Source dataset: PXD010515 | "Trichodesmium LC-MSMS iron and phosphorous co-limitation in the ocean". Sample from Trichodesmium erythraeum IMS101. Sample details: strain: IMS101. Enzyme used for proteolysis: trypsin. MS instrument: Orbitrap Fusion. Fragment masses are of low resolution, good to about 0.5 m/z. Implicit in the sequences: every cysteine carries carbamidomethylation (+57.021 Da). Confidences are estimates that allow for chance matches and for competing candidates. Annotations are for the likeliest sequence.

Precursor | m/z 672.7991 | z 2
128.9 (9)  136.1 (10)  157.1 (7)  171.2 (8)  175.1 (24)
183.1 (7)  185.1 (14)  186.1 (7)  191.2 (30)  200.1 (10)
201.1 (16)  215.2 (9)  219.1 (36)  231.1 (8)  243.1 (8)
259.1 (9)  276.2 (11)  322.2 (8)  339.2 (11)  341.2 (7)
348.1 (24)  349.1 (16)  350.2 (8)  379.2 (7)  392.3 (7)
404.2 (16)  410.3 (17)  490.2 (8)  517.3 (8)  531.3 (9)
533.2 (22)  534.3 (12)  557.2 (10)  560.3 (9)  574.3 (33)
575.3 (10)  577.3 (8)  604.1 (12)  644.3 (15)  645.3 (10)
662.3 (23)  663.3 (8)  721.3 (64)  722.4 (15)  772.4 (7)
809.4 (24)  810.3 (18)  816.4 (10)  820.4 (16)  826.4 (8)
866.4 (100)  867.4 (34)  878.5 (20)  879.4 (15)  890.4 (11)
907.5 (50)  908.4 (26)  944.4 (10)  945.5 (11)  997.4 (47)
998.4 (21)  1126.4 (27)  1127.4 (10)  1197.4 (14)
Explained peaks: y1-H2O = 157.1, y1 = 175.1, a2 = 191.2, b2-H2O = 201.1, b2 = 219.1, y2-NH3 = 259.1, y2 = 276.2, b3 = 348.1, y3 = 404.2, y8-H2O++ = 490.2, y4 = 533.2, y5-H2O = 644.3, y5 = 662.3, y5 M+1 = 663.3, y6 = 809.4, y7 = 866.4, y7 M+1 = 867.4, y8 = 997.4, y8 M+1 = 998.4, y9 = 1126.4, y9 M+1 = 1127.4, y10 = 1197.4
First choice: FAEMGFEEQTR - 99%
Molecular formula: C58H85N15O20S; Calculated monoisotopic mass: 1343.5816 Da; Mass error: +1.5 ppm; Backbone bonds with an ion: 10 of 10; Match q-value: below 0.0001; Protein: DUF3086 domain-containing protein (Tery_3051, Q10ZX5); Organism: Trichodesmium erythraeum; Neutral mass: 1343.584 Da; Residues whose order the peaks leave open: none